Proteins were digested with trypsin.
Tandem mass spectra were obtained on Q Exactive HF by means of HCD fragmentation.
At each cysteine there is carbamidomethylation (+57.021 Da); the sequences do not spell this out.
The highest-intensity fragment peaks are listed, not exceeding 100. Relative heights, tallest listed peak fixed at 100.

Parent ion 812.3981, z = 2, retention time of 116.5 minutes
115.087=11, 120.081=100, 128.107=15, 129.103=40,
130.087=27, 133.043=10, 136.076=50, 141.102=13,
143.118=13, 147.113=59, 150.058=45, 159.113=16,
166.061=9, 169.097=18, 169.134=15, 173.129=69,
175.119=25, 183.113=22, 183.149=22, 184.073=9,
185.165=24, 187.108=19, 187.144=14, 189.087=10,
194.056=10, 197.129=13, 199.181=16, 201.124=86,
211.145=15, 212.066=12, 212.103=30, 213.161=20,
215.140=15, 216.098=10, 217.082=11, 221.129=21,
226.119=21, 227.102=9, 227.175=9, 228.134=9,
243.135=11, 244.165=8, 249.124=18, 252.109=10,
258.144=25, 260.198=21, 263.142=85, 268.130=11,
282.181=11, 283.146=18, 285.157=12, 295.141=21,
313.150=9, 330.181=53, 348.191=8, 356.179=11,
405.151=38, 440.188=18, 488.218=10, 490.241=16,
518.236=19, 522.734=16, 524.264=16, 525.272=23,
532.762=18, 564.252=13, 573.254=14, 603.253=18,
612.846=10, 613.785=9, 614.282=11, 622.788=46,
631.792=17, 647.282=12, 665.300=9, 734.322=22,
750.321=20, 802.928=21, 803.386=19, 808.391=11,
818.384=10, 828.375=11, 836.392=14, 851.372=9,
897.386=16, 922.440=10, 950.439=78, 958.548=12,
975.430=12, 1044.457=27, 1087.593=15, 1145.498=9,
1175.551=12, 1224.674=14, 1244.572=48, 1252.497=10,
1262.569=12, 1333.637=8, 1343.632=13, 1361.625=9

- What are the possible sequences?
  VTFYTSHNPQSVLM
Estimated confidence: high

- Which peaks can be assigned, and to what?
  F immonium 120.081
Y immonium 136.076
y1 150.058
a2 173.129
b2-H2O 183.113
b2 201.124
y2 263.142
int PQS-H2O 295.141
int PQS 313.150
b3-H2O 330.181
b3 348.191
int TSHN 440.188
b11-H2O++ 622.788
b11++ 631.792
parent-H2O++ 803.386
b7-H2O 818.384
b7 836.392
a8 922.440
b8 950.439
b10 1175.551
b11-H2O 1244.572
b11 1262.569
b12-H2O 1343.632

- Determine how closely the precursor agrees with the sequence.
  With a calculated m/z of 812.3954, the error comes to +3.3 ppm.